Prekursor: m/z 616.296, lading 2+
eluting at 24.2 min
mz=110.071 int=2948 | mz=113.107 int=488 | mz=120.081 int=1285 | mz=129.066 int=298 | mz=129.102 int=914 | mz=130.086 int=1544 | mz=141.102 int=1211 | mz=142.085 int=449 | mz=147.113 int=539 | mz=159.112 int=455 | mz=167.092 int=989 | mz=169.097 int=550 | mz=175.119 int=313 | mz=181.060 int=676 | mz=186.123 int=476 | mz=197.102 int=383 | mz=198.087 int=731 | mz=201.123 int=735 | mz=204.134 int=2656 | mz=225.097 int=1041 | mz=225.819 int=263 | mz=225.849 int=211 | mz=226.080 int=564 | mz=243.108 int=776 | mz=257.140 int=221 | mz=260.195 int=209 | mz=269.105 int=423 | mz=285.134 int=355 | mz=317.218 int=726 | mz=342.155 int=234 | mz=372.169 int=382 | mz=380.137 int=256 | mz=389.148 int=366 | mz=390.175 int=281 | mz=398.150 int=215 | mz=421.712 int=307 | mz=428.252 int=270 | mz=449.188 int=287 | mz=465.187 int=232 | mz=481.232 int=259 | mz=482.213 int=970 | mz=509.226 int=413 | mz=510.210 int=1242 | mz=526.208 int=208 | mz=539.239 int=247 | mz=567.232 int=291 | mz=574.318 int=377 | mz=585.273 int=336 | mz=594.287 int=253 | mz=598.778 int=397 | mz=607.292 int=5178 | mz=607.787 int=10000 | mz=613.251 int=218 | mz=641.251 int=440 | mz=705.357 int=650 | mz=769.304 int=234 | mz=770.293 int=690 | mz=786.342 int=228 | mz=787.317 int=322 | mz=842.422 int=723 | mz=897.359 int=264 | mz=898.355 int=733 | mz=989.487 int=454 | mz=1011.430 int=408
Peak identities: 204.134 -> y1 +K(+57.02) | 317.218 -> y2 +L | 574.318 -> y4 +EQ | 705.357 -> y5 +M | 842.422 -> y6 +H | 421.712 -> y6 2+ | 989.487 -> y7 +F | 243.108 -> b2 +QN | 390.175 -> b3 +F | 787.317 -> b6 +HME | 186.123 -> y1-H2O | 428.252 -> y3-NH3 | 225.097 -> b2-H2O | 226.080 -> b2-NH3 | 372.169 -> b3-H2O | 509.226 -> b4-H2O | 510.210 -> b4-NH3 | 641.251 -> b5-NH3 | 769.304 -> b6-H2O | 770.293 -> b6-NH3 | 897.359 -> b7-H2O | 898.355 -> b7-NH3 | 449.188 -> b7-H2O 2+ | 1011.430 -> b8-NH3 | 607.292 -> precursor-H2O 2+ | 607.787 -> precursor-NH3 2+ | 257.140 -> internal-FH-CO | 269.105 -> internal-HM | 285.134 -> internal-FH | 380.137 -> internal-HME-H2O | 389.148 -> internal-MEQ | 398.150 -> internal-HME | 526.208 -> internal-HMEQ | 110.071 -> imm H | 120.081 -> imm F
Match: QNFHMEQLK(+57.02)
Est. probability: 0.75
Next best: something else (0.25)

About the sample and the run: The sample material stems from Homo sapiens. Sample details: strain: Expi293F; material: purified recombinant PBAF complex bound to acetylated nucleosome; treatment: DSS cross-linking with ADP-BeF3. Cleavage enzyme: trypsin. Note that the data were acquired on Q Exactive with HCD fragmentation.